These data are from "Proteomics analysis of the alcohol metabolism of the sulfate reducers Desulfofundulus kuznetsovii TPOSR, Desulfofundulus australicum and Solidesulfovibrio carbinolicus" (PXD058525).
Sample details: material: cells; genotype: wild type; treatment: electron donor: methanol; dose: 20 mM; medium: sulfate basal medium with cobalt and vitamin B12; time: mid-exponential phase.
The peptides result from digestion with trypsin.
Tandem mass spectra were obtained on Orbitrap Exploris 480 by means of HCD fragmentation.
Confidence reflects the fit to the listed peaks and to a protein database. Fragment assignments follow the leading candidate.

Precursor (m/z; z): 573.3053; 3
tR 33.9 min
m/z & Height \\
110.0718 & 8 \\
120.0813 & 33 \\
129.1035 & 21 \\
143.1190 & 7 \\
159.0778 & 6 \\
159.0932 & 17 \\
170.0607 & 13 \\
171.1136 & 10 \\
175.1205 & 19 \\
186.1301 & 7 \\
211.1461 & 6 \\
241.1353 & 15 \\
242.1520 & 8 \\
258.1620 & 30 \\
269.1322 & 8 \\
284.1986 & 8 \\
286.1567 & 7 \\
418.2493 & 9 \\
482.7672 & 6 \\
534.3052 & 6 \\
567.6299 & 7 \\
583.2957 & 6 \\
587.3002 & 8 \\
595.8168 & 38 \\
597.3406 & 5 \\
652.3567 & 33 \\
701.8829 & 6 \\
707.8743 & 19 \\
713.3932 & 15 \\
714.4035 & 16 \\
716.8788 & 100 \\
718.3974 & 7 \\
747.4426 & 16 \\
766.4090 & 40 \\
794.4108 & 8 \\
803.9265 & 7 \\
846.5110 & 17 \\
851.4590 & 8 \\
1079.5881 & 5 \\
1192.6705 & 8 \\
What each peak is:
175.1205: y1
418.2493: y6++
482.7672: y7++
595.8168: y9++
652.3567: y10++
716.8788: y11++
766.4090: y12++
286.1567: b2
718.3974: y5-H2O
587.3002: y9-NH3++
707.8743: y11-H2O++
258.1620: a2
567.6299: precursor-NH3+++
211.1461: IP internal
159.0932: W immonium
Peptide call: WVEIPEEVREIYR
Confidence: confident, 99%
Calculated monoisotopic mass: 1716.8835 Da | Explained intensity: 56% | Precursor neutral mass: 1716.894 Da | Order not fixed by the main ion series: P5-E6, V8-Y12